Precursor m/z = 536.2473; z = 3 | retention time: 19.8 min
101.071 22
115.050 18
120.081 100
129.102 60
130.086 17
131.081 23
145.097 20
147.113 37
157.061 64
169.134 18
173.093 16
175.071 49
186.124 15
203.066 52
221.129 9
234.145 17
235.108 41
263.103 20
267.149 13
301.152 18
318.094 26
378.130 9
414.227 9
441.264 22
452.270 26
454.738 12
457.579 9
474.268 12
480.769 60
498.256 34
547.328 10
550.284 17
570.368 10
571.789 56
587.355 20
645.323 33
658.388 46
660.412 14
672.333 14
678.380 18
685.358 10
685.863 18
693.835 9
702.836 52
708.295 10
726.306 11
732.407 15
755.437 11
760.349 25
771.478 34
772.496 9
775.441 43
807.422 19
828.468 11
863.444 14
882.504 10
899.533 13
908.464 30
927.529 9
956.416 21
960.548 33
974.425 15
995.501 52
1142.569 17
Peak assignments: y1 (147.11) | y2 (234.15) | y5 (550.28) | y6 (678.38) | y7 (807.42) | y8 (908.46) | y8++ (454.74) | y9 (995.50) | y9++ (498.26) | y10 (1142.57) | y10++ (571.79) | y11++ (645.32) | y12++ (702.84) | y13++ (760.35) | b2 (203.07) | b3 (318.09) | y1-H2O (129.10) | y1-NH3 (130.09) | y12-H2O++ (693.84) | a2 (175.07) | int FS (235.11) | int DF (263.10) | int DDF (378.13) | imm F (120.08)
Candidate sequences:
1. SDDFFSTEKNTTSK, 99%
PTMs: none
Calculated monoisotopic mass: 1605.7158 Da
Precursor mass error: +2.6 ppm
Intensity explained: 51%
Backbone bonds with an ion: 11 of 13
Source protein: YceI family protein (Celly_0543, F0RA49)
Protein positions: 92-105
Taxon: Cellulophaga lytica
Precursor neutral mass: 1605.720 Da
Residues whose order the peaks leave open: N10-T12
Apparently also in the isolation window: TAQLALNNVK, charge 2, m/z 536.31; its peaks: b2 (173.09) | b3 (301.15) | y4 (474.27) | y5 (587.36) | y6 (658.39) | y7 (771.48) | y8 (899.53)

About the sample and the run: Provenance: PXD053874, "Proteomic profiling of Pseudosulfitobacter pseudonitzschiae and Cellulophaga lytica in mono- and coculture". The study covers Cellulophaga lytica and Pseudosulfitobacter pseudonitzschiae. Recorded for this sample: material: cells from agar colonies; medium: RMAR agar (1.2% agar). The protease here was trypsin. Fragmentation by HCD; spectra measured on Orbitrap Exploris 480.